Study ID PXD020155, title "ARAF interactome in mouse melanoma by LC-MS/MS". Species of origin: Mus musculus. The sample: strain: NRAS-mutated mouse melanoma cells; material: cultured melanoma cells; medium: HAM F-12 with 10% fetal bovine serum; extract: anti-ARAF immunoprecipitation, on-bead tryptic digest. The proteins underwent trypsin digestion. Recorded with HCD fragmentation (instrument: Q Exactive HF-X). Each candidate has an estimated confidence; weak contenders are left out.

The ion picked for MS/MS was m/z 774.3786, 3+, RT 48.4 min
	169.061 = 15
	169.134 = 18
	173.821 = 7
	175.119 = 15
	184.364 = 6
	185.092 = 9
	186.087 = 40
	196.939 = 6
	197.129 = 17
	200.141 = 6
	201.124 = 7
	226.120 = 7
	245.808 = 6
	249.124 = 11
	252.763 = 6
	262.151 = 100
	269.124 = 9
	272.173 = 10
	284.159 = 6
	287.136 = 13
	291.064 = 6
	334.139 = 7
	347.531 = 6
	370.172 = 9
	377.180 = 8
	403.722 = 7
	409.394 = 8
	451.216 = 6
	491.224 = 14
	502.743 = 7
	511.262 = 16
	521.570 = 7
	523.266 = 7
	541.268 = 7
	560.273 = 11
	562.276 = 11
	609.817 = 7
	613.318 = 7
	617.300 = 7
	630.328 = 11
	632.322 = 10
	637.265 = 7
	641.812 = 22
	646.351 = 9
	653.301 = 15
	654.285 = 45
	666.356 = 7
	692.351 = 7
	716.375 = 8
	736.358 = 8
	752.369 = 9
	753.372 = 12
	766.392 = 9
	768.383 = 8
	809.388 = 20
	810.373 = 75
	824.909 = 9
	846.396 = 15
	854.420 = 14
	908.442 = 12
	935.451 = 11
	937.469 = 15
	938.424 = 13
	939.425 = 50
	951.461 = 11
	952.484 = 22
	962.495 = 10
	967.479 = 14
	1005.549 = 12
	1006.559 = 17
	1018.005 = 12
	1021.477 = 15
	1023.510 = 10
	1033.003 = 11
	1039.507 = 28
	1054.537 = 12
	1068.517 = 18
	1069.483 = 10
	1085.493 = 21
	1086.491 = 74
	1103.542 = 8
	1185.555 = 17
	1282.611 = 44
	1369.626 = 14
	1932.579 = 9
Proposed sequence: GQTTGKGPPQSPVFEGVYNN[+0.9840]SR (high, 98%)
Mods: deamidation on N20
Precursor error: +2.4 ppm
Matched intensity: 64%
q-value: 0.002
Source protein: Ataxin-2-like protein (Atxn2l, Q7TQH0)
Organism: Mus musculus
Residues whose order the peaks leave open: G1-Q2, G5-G7, P8-Q10, G16-V17
Peaks accounted for:
| m/z | ion |
|---|---|
| 175.119 | y1 |
| 262.151 | y2 |
| 377.180 | y3 |
| 491.224 | y4 |
| 654.285 | y5 |
| 810.373 | y7 |
| 939.425 | y8 |
| 1086.491 | y9 |
| 1185.555 | y10 |
| 1282.611 | y11 |
| 641.812 | y11^2 |
| 1369.626 | y12 |
| 846.396 | y15^2 |
| 967.479 | y18^2 |
| 1018.005 | y19^2 |
| 1068.517 | y20^2 |
| 186.087 | b2 |
| 287.136 | b3 |
| 630.328 | b7 |
| 952.484 | b10 |
| 1039.507 | b11 |
| 637.265 | y5-17 |
| 169.061 | b2-17 |
| 269.124 | b3-18 |
| 370.172 | b4-18 |
| 935.451 | b10-17 |
| 511.262 | b11-18^2 |
| 560.273 | b12-17^2 |
| 609.817 | b13-17^2 |
| 1021.477 | b20-18^2 |
| 768.383 | parent-18^3 |
| 169.134 | PV-28 internal |
| 185.092 | SP internal |
| 197.129 | PV internal |
| 226.120 | PQ internal |
| 284.159 | SPV internal |
| 334.139 | FEG internal |